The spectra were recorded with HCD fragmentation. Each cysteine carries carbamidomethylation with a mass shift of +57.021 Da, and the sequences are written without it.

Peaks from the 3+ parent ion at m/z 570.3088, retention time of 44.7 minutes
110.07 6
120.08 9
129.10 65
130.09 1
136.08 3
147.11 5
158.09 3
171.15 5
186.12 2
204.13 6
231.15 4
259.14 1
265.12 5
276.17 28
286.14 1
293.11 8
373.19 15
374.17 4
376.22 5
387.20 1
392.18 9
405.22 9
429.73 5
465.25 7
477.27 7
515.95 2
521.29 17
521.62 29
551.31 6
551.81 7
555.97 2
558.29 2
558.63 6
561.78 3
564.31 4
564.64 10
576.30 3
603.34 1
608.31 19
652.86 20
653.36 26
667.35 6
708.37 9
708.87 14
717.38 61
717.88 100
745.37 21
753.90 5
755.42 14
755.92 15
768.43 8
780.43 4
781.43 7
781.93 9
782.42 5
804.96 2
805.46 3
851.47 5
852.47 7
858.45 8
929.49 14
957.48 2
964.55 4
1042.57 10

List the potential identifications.
FKEYVIALHMTTAGK
Assignment confidence: very high, 99%

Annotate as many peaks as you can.
* 110.07 = Imm-H
* 120.08 = Imm-F
* 129.10 = y(1)-H2O
* 130.09 = y(1)-NH3
* 136.08 = Imm-Y
* 147.11 = y(1)
* 186.12 = y(2)-H2O
* 204.13 = y(2)
* 259.14 = b(2)-NH3
* 265.12 = int(EY-CO)
* 276.17 = b(2)
* 293.11 = int(EY)
* 373.19 = y(7)(2+)
* 376.22 = y(4)
* 387.20 = b(3)-H2O
* 392.18 = int(EYV)
* 405.22 = b(3)
* 429.73 = y(8)(2+)
* 465.25 = y(9)(2+)
* 477.27 = y(5)
* 521.29 = y(14)(3+)
* 521.62 = y(14)(3+) isotope
* 551.31 = b(9)(2+)
* 551.81 = b(9)(2+) isotope
* 564.31 = precursor-H2O(3+)
* 564.64 = precursor-NH3(3+)
* 608.31 = y(6)
* 652.86 = y(12)(2+)
* 653.36 = y(12)(2+) isotope
* 667.35 = b(5)
* 708.37 = y(13)-H2O(2+)
* 708.87 = b(12)-H2O(2+)
* 717.38 = y(13)(2+)
* 717.88 = b(12)(2+)
* 745.37 = y(7)
* 780.43 = b(6)
* 781.43 = y(14)(2+)
* 781.93 = y(14)(2+) isotope
* 851.47 = b(7)
* 858.45 = y(8)
* 929.49 = y(9)
* 964.55 = b(8)
* 1042.57 = y(10)